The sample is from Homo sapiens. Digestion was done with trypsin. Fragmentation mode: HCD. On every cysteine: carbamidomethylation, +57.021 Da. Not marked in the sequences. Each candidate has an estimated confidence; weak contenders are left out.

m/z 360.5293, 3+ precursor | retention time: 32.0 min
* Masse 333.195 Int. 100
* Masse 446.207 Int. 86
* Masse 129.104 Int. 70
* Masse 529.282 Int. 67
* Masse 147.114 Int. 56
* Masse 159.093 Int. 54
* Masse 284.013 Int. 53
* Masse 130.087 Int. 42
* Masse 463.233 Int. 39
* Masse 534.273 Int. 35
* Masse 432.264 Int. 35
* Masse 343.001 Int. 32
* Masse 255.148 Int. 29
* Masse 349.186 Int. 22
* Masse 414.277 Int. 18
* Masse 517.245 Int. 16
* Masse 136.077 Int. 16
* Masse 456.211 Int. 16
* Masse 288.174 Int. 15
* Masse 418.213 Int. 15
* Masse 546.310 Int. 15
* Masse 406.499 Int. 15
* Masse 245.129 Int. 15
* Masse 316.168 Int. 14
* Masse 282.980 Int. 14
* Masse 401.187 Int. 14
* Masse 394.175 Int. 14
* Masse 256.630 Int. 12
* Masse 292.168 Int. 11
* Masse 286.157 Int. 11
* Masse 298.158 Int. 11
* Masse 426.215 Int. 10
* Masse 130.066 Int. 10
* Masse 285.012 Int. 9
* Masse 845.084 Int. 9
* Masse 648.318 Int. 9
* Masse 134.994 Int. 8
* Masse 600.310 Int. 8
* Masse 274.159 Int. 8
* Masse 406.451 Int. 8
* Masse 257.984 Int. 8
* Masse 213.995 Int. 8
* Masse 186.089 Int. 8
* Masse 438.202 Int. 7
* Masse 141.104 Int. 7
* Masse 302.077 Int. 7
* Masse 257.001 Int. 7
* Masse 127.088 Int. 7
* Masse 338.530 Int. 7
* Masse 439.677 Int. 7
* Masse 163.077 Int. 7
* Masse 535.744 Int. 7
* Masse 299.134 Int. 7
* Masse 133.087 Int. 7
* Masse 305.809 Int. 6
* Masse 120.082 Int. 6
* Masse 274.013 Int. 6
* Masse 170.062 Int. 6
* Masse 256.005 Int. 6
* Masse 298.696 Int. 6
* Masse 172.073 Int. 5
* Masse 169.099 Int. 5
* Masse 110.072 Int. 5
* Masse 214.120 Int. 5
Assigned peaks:
147.114,y1
333.195,y2
432.264,y3
546.310,y4
292.168,b2
349.186,b3
463.233,b4
534.273,b5
648.318,b6
129.104,y1-H2O
130.087,y1-NH3
316.168,y2-NH3
529.282,y4-NH3
274.159,b2-H2O
446.207,b4-NH3
517.245,b5-NH3
172.073,internal-GN
186.089,internal-NA
214.120,internal-NV
286.157,internal-VW
136.077,immonium Y
159.093,immonium W
Putative peptide: KYGNANVWK (99%)
Chemical formula: C50H74N14O13; Monoisotopic mass: 1078.5560 Da; Mass error: +9.3 ppm; Backbone bonds with an ion: 7 of 8; Residues the ladder does not order: K1-Y2